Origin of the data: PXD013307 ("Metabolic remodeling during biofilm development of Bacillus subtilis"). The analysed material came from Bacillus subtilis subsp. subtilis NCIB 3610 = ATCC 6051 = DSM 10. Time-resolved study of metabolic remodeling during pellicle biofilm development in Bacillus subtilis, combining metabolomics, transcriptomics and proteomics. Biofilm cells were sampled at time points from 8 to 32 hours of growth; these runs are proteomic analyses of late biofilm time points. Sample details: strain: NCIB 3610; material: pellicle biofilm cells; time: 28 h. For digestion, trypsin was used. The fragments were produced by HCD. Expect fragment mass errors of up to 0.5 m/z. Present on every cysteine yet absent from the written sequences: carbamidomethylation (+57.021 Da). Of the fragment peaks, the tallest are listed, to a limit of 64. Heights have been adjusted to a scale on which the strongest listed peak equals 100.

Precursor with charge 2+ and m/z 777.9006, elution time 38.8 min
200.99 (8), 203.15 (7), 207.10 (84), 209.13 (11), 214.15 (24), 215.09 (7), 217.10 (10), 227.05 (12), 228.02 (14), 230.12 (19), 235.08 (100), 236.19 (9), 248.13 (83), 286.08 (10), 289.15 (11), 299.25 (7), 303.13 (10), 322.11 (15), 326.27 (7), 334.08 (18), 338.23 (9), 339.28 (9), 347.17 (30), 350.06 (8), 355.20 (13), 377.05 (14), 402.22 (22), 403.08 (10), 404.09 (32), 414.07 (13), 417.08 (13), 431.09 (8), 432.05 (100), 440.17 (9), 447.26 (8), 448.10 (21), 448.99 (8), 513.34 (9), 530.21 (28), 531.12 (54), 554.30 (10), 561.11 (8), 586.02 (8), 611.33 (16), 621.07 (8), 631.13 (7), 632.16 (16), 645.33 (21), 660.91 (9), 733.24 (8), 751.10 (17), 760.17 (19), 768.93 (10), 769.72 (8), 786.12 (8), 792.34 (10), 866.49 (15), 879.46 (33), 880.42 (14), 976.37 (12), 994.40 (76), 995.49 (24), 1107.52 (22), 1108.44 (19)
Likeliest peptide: AYVNIDSFDINRK
Estimated probability: 0.99
Other possibilities: none close
Modifications: none | Molecular formula: C69H107N19O22 | Share of listed intensity explained: 48% | Backbone bonds with an ion: 10 of 12 | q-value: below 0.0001 | Species: Bacillus subtilis | Neutral mass: 1553.787 Da | Stretches of unproven order: A1-Y2, R12-K13
Fragment ions: 235.08 -> b2 | 207.10 -> a2 | 994.40 -> y8 | 879.46 -> y7 | 530.21 -> y4 | 995.49 -> y8 isotope | 1107.52 -> y9 | 448.10 -> b4 | 645.33 -> y5 | 1108.44 -> y9 isotope | 334.08 -> b3 | 611.33 -> y10^2+ | 880.42 -> y7 isotope | 417.08 -> y3 | 976.37 -> y8-H2O | 303.13 -> y2 | 792.34 -> y6 | 217.10 -> b2-H2O | 286.08 -> y2-NH3 | 554.30 -> y9^2+ | 768.93 -> p-H2O^2+ | 660.91 -> y11^2+ | 440.17 -> y7^2+ | 431.09 -> b4-NH3 | 448.99 -> b4 isotope | 733.24 -> y12-H2O^2+ | 561.11 -> b5